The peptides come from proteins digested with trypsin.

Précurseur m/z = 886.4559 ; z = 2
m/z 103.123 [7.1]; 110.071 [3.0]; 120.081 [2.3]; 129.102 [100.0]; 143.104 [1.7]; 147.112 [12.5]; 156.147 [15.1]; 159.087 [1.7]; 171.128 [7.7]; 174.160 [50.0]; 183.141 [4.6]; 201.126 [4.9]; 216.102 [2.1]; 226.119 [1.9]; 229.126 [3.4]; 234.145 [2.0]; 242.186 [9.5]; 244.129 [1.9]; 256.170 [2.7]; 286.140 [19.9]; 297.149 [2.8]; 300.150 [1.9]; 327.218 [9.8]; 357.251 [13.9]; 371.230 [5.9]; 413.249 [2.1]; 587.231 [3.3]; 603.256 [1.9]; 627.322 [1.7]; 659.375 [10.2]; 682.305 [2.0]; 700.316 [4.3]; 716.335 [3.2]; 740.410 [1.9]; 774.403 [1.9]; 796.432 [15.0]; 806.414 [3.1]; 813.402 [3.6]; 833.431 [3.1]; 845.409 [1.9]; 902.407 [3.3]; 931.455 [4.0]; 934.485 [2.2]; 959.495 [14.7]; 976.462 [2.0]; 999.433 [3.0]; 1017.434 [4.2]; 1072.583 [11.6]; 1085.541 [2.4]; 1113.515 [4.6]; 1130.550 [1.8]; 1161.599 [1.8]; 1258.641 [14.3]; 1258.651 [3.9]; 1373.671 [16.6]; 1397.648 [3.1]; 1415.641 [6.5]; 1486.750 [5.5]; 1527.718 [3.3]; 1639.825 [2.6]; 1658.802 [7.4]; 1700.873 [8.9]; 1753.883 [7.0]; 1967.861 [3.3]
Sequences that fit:
1. IGDIDGELYHSSQPLK 90%
Precursor mass error: +10.4 ppm; Matched intensity: 58%; Cleavages seen: 10 of 15; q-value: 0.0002; Precursor neutral mass: 1770.897 Da; Order not fixed by the main ion series: G2-D3, G6-E7, S11-Q13, P14-L15
Fragment annotation: 110.071 imm H, 129.102 y(1)-H2O, 147.112 y(1), 242.186 y(2)-H2O, 286.140 b(3), 357.251 y(3), 659.375 y(6), 682.305 b(7)-H2O, 700.316 b(7), 796.432 y(7), 813.402 b(8), 959.495 y(8), 976.462 b(9), 1072.583 y(9), 1113.515 b(10), 1258.641 y(11), 1373.671 y(12), 1397.648 b(13)-H2O, 1415.641 b(13), 1486.750 y(13), 1658.802 y(15)